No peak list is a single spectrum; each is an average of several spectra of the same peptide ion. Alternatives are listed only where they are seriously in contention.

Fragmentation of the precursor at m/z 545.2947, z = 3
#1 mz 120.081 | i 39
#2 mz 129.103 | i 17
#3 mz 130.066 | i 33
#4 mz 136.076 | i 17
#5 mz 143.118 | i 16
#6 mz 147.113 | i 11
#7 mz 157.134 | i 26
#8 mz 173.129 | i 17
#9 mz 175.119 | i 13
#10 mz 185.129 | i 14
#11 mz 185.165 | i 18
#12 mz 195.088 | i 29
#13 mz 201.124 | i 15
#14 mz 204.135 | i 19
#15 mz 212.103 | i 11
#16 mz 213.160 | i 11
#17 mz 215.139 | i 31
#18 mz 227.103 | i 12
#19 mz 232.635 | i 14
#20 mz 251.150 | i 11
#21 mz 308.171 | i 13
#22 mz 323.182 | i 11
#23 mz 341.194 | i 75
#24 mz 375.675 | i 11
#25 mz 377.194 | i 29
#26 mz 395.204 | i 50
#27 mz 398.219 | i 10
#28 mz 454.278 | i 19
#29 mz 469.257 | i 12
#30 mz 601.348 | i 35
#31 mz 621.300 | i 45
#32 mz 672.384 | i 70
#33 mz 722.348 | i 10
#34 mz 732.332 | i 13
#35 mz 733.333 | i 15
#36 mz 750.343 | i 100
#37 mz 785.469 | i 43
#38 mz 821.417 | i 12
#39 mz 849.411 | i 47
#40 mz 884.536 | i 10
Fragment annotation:
147.113	y1 +K
204.135	y2 +G
341.194	y3 +H
454.278	y4 +I
601.348	y5 +F
672.384	y6 +A
785.469	y7 +L
884.536	y8 +V
195.088	b2 +HG
308.171	b3 +L
395.204	b4 +S
621.300	b6 +PE
750.343	b7 +E
375.675	b7++
849.411	b8 +V
129.103	y1-H2O
323.182	y3-H2O
377.194	b4-H2O
732.332	b7-H2O
722.348	a7
821.417	a8
157.134	internal-LA-CO
173.129	internal-LS-CO
185.129	internal-LA
185.165	internal-VL-CO
201.124	internal-LS
213.160	internal-VL
227.103	internal-PE
251.150	internal-IH
398.219	internal-FIH
469.257	internal-AFIH
120.081	immonium F
Leading candidate: HGLSPEEVLAFIHGK
Certainty: 99%
Competing matches: none found
Formula: C75H116N20O21 | Calculated mass: 1632.8624 Da | Bonds covered: 12 of 14

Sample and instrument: Taxonomy: Escherichia coli. Note that fragmentation was by HCD.